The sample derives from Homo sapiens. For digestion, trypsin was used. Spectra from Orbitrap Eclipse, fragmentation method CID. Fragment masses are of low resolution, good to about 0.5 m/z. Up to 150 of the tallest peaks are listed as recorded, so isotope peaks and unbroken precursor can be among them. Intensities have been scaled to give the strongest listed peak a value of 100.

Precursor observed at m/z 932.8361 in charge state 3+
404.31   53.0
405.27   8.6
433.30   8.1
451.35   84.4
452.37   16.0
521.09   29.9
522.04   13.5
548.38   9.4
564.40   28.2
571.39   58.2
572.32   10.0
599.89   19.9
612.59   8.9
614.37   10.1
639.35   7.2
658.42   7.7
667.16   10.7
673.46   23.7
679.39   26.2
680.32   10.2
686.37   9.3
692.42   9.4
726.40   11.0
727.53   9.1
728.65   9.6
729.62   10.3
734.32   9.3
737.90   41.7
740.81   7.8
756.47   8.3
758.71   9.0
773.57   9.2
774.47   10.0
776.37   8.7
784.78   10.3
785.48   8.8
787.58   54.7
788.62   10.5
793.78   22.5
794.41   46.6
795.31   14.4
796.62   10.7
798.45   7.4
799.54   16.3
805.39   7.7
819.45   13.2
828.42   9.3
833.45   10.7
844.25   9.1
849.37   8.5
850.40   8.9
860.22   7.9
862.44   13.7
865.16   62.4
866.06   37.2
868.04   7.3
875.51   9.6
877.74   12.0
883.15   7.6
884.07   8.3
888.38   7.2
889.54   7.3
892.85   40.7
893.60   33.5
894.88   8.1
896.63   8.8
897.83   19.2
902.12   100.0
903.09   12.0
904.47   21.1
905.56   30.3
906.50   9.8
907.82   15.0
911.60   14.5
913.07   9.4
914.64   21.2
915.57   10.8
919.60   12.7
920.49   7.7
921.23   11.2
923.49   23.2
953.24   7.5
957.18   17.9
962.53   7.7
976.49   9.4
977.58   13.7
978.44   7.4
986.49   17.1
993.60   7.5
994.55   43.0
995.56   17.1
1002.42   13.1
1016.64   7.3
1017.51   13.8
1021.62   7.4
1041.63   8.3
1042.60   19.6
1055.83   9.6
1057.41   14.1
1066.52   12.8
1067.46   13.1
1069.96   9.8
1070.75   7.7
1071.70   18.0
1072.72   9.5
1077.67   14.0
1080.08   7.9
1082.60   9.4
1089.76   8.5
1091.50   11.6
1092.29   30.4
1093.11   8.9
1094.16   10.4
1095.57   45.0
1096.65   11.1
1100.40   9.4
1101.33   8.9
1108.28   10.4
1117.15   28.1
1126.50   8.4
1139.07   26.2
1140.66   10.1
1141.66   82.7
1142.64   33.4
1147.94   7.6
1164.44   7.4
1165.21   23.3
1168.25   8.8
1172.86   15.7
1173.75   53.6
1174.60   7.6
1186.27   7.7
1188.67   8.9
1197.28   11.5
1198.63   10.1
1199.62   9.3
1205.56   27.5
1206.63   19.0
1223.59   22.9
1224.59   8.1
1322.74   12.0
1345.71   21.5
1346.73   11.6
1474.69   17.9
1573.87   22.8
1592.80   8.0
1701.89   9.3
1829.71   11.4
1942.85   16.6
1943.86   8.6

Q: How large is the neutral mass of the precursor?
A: The value is 2795.486 Da, the product of (m/z − 1.00728) and 3.

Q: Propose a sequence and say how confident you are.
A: (tmtpro)-VPANLENVGFEVQTAEDDLK(tmtpro) 99%

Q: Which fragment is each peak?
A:
451.35,y1
564.40,y2
679.39,y3
794.41,y4
923.49,y5
994.55,y6
1095.57,y7
1223.59,y8
1322.74,y9
726.40,y10++
828.42,y12++
1197.28,y19++
404.31,b1
686.37,b4
799.54,b5
1042.60,b7
1141.66,b8
571.39,b8++
1198.63,b9
1345.71,b10
673.46,b10++
1474.69,b11
737.90,b11++
1573.87,b12
787.58,b12++
1701.89,b13
902.12,b14++
1117.15,b18++
1173.75,b19++
433.30,y1-H2O
976.49,y6-H2O
892.85,b14-H2O++
658.42,a4
405.27,b1 13C
452.37,y1 13C
680.32,y3 13C
795.31,y4 13C
995.56,y6 13C
1096.65,y7 13C
1142.64,b8 13C
1199.62,b9 13C
1224.59,y8 13C
1346.73,b10 13C

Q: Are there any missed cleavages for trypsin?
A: The peptide contains none.

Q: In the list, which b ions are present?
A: b1, b4, b5, b7, b8, b9, b10, b11, b12, b13, b14, b18 and b19.

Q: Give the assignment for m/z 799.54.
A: m/z 799.54 is due to b5, that is, the first 5 residues (VPANL), charge 1+.